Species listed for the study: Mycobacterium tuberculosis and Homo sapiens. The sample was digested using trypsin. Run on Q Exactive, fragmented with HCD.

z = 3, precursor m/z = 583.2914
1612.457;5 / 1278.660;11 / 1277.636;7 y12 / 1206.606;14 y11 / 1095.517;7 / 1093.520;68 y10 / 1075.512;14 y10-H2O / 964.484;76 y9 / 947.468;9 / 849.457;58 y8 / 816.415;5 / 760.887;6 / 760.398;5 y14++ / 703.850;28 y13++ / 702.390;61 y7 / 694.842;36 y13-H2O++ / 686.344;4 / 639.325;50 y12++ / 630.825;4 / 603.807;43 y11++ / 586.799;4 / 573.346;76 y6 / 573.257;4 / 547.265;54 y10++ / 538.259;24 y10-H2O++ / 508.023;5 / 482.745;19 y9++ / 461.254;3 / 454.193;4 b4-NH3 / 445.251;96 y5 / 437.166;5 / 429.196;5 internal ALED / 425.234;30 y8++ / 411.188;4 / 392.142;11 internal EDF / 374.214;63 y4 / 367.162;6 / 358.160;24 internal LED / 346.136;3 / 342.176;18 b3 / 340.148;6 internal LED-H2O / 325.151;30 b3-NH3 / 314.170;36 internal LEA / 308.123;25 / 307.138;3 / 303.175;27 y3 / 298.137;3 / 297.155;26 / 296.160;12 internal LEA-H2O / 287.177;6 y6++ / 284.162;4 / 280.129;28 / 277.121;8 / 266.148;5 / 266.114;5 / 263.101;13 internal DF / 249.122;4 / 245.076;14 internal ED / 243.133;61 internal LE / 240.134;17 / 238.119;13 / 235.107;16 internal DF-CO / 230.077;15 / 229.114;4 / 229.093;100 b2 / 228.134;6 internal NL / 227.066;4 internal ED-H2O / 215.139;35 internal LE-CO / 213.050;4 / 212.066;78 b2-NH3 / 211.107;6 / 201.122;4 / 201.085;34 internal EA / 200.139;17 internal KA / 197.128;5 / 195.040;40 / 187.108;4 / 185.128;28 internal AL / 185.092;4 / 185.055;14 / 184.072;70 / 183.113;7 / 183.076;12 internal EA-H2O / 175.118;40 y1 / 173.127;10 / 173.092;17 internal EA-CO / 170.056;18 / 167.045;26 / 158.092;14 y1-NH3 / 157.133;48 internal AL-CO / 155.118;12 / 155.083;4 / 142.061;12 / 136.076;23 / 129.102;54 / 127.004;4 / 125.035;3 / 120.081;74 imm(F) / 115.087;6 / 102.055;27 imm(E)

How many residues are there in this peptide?
It contains 16 residues.

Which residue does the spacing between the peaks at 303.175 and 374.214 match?
The match is alanine (A): gap 71.039, residue mass 71.037.

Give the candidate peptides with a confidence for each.
NNLEALEDFEKAAGAR, probability 99%

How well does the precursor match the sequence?
-0.7 ppm, based on a calculated m/z of 583.2918.